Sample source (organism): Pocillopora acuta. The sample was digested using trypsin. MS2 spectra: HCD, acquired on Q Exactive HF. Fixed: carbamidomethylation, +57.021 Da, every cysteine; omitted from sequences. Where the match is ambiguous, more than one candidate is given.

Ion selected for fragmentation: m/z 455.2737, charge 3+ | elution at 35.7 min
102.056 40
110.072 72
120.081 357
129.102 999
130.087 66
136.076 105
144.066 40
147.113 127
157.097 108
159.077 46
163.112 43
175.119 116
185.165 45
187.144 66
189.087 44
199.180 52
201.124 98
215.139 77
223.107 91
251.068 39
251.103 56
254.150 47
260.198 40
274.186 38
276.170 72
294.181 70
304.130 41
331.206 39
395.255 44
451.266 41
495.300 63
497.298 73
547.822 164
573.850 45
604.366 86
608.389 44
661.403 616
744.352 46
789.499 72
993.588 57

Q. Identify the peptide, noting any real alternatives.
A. GVLTGFKPIYLR
P(correct): 0.99
Alternatives: none found

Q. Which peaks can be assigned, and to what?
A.
- 120.081: imm F
- 129.102: a2
- 136.076: imm Y
- 157.097: b2
- 159.077: internal TG
- 175.119: y1
- 187.144: internal LT-28
- 215.139: internal LT
- 276.170: internal FK
- 331.206: y5^2
- 395.255: y6^2
- 451.266: y3
- 497.298: y8^2
- 547.822: y9^2
- 604.366: y10^2
- 661.403: y5
- 789.499: y6
- 993.588: y8